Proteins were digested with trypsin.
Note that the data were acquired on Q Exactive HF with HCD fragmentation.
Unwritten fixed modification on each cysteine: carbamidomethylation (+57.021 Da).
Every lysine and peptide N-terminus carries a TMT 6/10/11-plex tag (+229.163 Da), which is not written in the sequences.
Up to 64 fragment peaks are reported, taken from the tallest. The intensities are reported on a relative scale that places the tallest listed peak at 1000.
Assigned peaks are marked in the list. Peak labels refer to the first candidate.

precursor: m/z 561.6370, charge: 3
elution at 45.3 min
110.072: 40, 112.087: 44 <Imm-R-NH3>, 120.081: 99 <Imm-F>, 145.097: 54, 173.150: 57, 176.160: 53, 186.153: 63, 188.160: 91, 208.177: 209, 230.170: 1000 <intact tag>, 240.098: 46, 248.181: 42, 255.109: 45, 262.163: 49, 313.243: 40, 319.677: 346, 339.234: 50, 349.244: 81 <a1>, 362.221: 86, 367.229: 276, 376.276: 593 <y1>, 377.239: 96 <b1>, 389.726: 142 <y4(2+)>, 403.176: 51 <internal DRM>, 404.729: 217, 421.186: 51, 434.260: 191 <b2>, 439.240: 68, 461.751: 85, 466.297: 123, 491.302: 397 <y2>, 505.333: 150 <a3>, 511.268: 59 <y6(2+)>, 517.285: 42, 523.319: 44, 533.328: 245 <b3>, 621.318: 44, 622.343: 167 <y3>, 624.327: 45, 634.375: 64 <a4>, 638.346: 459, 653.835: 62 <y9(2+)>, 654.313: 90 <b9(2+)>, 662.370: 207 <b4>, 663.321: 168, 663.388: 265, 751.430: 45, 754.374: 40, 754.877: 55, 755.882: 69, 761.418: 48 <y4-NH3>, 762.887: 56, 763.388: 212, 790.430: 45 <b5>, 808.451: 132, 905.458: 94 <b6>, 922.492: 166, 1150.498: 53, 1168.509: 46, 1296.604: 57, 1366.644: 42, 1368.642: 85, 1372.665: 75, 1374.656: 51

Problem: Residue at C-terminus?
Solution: K = lysine.

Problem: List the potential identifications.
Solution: FGVEQDRMDK (99%)
Probably co-isolated: HVGDLGNVTADK [z=3] - b2 466.297, b3 523.319, b4 638.346, y4 663.388, b5 751.430, b6 808.451, b7 922.492